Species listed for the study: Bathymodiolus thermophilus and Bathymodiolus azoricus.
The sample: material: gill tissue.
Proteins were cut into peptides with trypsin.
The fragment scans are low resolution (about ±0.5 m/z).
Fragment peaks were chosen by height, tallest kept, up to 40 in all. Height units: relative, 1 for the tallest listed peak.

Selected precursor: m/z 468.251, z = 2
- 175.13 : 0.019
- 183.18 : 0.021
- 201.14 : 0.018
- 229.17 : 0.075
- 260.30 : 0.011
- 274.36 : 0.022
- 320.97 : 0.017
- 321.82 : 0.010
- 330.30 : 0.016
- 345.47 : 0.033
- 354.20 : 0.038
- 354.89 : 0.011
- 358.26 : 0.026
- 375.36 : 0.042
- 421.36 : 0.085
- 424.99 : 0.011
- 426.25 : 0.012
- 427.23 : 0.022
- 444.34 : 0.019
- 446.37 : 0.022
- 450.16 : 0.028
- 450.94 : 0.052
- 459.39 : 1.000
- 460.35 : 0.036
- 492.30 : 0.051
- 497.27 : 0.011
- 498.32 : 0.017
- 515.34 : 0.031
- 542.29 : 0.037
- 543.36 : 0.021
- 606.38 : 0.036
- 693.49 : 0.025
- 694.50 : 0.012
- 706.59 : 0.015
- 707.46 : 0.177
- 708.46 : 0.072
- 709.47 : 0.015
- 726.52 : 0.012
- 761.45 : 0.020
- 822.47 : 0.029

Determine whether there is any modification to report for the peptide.
No.

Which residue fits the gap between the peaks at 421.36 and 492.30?
A gap of 70.94 fits alanine (A), residue mass 71.04.

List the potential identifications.
LDTNAFVR
Assignment confidence: firm, 99%

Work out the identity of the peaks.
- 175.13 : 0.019 y1
- 183.18 : 0.021 unknown
- 201.14 : 0.018 unknown
- 229.17 : 0.075 b2
- 260.30 : 0.011 unknown
- 274.36 : 0.022 y2
- 320.97 : 0.017 unknown
- 321.82 : 0.010 unknown
- 330.30 : 0.016 unknown
- 345.47 : 0.033 unknown
- 354.20 : 0.038 y6++
- 354.89 : 0.011 unknown
- 358.26 : 0.026 unknown
- 375.36 : 0.042 unknown
- 421.36 : 0.085 y3
- 424.99 : 0.011 unknown
- 426.25 : 0.012 unknown
- 427.23 : 0.022 b4-NH3
- 444.34 : 0.019 unknown
- 446.37 : 0.022 unknown
- 450.16 : 0.028 unknown
- 450.94 : 0.052 unknown
- 459.39 : 1.000 parent-H2O++
- 460.35 : 0.036 unknown
- 492.30 : 0.051 y4
- 497.27 : 0.011 unknown
- 498.32 : 0.017 unknown
- 515.34 : 0.031 b5
- 542.29 : 0.037 unknown
- 543.36 : 0.021 unknown
- 606.38 : 0.036 y5
- 693.49 : 0.025 unknown
- 694.50 : 0.012 unknown
- 706.59 : 0.015 unknown
- 707.46 : 0.177 y6
- 708.46 : 0.072 y6 13C
- 709.47 : 0.015 unknown
- 726.52 : 0.012 unknown
- 761.45 : 0.020 b7
- 822.47 : 0.029 y7